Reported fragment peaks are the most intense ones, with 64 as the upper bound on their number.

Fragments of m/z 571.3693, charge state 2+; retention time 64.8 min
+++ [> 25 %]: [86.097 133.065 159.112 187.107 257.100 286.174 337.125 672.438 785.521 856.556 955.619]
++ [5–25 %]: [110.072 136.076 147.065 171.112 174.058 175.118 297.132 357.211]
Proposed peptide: SVVALTGLLIR (confidence 99%)
Bonds covered: 5 of 10
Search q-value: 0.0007
Protein: Nucleoporin NDC1 (NDC1, P32500)
Protein's organism: Saccharomyces cerevisiae
Observed mass: 1140.724 Da
Termini: one end was not made by the enzyme
Residues whose order the peaks leave open: S1-V2, T6-I10
Peak identities:
86.097 imm. L/I
159.112 a2
171.112 int(VA)
175.118 y1
187.107 b2
286.174 b3
357.211 b4
672.438 y6
785.521 y7
856.556 y8
955.619 y9

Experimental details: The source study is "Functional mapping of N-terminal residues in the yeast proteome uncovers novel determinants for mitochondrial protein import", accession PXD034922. The sample was obtained from Saccharomyces cerevisiae. Sample conditions: strain: BY4741; material: cells; genotype: NAT3-protein A tagged; treatment: bait Nat3p (NatB); extract: IgG affinity purification of translating ribosomes (sel-TRAP). Digestion of the proteins employed trypsin. Fragmentation: HCD; instrument: Q Exactive.